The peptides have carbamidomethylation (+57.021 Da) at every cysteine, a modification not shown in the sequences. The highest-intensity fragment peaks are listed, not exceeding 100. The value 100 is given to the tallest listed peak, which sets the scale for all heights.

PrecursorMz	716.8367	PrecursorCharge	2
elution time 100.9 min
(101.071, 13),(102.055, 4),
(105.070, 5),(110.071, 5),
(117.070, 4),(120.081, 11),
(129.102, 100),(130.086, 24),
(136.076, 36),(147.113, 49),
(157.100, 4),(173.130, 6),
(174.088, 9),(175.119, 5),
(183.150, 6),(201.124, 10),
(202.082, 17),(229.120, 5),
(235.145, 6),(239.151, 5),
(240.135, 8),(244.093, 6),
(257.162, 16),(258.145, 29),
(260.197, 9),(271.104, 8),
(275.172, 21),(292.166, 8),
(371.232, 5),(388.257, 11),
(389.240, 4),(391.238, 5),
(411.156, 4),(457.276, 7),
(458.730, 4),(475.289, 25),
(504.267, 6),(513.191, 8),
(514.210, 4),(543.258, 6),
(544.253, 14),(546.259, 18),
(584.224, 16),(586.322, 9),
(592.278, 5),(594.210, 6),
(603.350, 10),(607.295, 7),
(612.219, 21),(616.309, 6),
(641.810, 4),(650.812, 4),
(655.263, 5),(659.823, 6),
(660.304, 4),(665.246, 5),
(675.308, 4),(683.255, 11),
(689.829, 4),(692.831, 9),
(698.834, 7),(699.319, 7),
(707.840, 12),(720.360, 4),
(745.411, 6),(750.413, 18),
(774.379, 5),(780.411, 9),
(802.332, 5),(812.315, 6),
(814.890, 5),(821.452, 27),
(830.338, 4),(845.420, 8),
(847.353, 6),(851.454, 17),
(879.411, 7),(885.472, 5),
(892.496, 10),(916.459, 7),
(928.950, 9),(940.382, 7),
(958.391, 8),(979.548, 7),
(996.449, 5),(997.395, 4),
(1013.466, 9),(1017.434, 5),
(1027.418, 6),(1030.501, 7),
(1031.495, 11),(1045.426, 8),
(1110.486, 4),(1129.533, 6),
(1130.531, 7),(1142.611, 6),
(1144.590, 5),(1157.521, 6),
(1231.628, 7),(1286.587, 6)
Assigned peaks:
147.113 → y1 +K
275.172 → y2 +Q
388.257 → y3 +L
475.289 → y4 +S
603.350 → y5 +Q
750.413 → y6 +F
821.452 → y7 +A
892.496 → y8 +A
616.309 → y11(2+) +SID[Cation:Al]
659.823 → y12(2+) +S
202.082 → b2 +NS
612.219 → b6
683.255 → b7 +A
830.338 → b8 +F
958.391 → b9 +Q
1045.426 → b10 +S
129.102 → y1-H2O
130.086 → y1-NH3
257.162 → y2-H2O
258.145 → y2-NH3
371.232 → y3-NH3
457.276 → y4-H2O
586.322 → y5-NH3
1013.466 → y9-H2O
607.295 → y11-H2O(2+)
650.812 → y12-H2O(2+)
271.104 → b3-H2O
594.210 → b6-H2O
665.246 → b7-H2O
812.315 → b8-H2O
940.382 → b9-H2O
1027.418 → b10-H2O
174.088 → a2
584.224 → a6
655.263 → a7
802.332 → a8
707.840 → precursor-H2O(2+)
173.130 → internal SI-CO
201.124 → internal SI
101.071 → immonium Q
120.081 → immonium F
Sequence: NSSIDAAFQSLQK and an aluminium ion in place of three protons (+23.958 Da), position not fixed by the fragments
Certainty: 0.90
Protein match: ATP synthase subunit 5, mitochondrial (ATP5, P09457); Species: Saccharomyces cerevisiae; Observed mass: 1431.659 Da

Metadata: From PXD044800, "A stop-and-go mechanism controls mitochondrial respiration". Sampled organism(s): Saccharomyces cerevisiae. The sample: material: mitochondria. Digest: trypsin. Measurements were performed with Orbitrap Exploris 480 as the instrument.